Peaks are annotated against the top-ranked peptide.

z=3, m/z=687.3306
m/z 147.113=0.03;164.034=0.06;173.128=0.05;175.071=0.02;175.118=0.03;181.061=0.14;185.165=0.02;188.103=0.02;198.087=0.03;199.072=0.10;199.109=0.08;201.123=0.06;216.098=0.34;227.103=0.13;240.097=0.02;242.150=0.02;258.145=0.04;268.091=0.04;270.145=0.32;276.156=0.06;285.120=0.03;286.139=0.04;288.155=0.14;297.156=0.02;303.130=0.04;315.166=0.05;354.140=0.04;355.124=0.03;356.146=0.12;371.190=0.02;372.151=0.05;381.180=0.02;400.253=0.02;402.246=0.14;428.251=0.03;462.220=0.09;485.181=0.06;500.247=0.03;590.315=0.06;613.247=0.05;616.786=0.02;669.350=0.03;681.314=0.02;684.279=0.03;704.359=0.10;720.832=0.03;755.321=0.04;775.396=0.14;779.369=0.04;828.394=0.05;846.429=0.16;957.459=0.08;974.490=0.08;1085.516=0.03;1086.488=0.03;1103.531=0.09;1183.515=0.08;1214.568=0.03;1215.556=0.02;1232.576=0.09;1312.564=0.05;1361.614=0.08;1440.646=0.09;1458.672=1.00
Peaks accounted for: y13 1458.672 | b2 216.098 | SSI-H2O internal 270.145 | y8 846.429 | y7 775.396 | SSI internal 288.155 | PE internal 227.103 | PEE internal 356.146 | y6 704.359 | b2-NH3 199.072 | y10 1103.531 | y13-H2O 1440.646 | y4 462.220 | y11 1232.576 | b9 957.459 | PE-CO internal 199.109 | y12 1361.614 | y9 974.490 | y5 590.315 | y2 276.156 | SI internal 201.123 | SI-CO internal 173.128 | KGE internal 315.166 | PEEEQ internal 613.247 | b4-H2O 372.151 | y14++ 779.369 | b3 303.130 | y2-H2O 258.145 | y13-H2O++ 720.832 | b3-H2O 285.120 | b10 1086.488 | b2-H2O 198.087 | PEEEQA internal 684.279 | y1 147.113 | b11 1214.568 | y10-H2O 1085.516 | y12++ 681.314 | y11++ 616.786 | KGE-H2O internal 297.156 | y11-NH3 1215.556 | SS internal 175.071 | a2 188.103
First choice: SQSSIVPEEEQAANKGEEK
Est. probability: 99%
Molecular formula: C84H138N24O36
Theoretical neutral mass: 2058.9706 Da
Precursor error: -0.3 ppm
Intensity explained: 80%
Cleavages seen: 15 of 18
Source protein: SWI/SNF-related matrix-associated actin-dependent regulator of chromatin subfamily E member 1 (SMARCE1, Q969G3)
Location: 314-332
Organism: Homo sapiens
Neutral mass: 2058.970 Da
Order not fixed by the main ion series: S1-Q2, S4-I5, G16-E17

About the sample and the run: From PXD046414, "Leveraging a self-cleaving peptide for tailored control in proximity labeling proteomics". Sample species: Homo sapiens. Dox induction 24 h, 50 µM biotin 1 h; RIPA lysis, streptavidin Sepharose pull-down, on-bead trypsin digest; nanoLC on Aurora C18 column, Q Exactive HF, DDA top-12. Recorded for this sample: material: cells; extract: streptavidin pull-down of biotinylated proteins. The digestion used trypsin. Instrument used: Q Exactive HF. Fragment m/z values are singly charged equivalents where a charge could be assigned, and as recorded otherwise.